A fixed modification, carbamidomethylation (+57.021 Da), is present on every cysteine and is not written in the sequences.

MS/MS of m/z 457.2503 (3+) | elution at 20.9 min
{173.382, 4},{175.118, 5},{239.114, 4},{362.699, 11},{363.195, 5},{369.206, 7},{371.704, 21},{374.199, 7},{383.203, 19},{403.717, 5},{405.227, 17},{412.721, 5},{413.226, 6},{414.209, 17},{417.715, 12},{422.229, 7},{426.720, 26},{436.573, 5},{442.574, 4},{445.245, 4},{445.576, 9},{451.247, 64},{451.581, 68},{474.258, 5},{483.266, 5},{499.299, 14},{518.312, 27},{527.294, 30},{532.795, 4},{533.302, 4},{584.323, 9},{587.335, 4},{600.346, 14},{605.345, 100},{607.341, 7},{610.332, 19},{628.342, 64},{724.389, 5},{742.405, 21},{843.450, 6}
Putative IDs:
1) RGEAITHSIVMR (prob. 99%)
Elemental formula: C57H100N20O17S | Monoisotopic mass: 1368.7296 Da | Mass error: -0.4 ppm | Matched intensity: 91% | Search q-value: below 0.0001 | From protein: Fructose-1,6-bisphosphatase (glpX, A0A0D8FX58) | Species: Ferrimicrobium acidiphilum | Stretches of unproven order: R1-A4
Annotated peaks: 175.12: y(1), 239.11: int TH, 362.70: y(6)-H2O^2+, 363.20: y(6)-NH3^2+, 371.70: y(6)^2+, 374.20: b(7)-H2O^2+, 383.20: b(7)^2+, 405.23: y(3), 413.23: y(7)-H2O^2+, 414.21: b(4), 417.72: b(8)-H2O^2+, 422.23: y(7)^2+, 426.72: b(8)^2+, 451.25: prec-H2O^3+, 451.58: prec-H2O^3+ isotope, 474.26: b(9)-H2O^2+, 483.27: b(9)^2+, 499.30: a(5), 518.31: y(4), 527.29: b(5), 532.80: b(10)^2+, 533.30: b(10)^2+ isotope, 587.34: y(5)-H2O, 600.35: a(6), 605.35: y(5), 610.33: b(6)-H2O, 628.34: b(6), 724.39: y(6)-H2O, 742.41: y(6), 843.45: y(7)

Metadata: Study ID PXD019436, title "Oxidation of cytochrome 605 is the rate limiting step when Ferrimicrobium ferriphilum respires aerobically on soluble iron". The sample under study is from Ferrimicrobium acidiphilum DSM 19497. Sample conditions: strain: DSM 19497; material: cells. Peptides were produced with trypsin as the protease. The peptide ions were fragmented by HCD; the mass spectrometer was Orbitrap Fusion.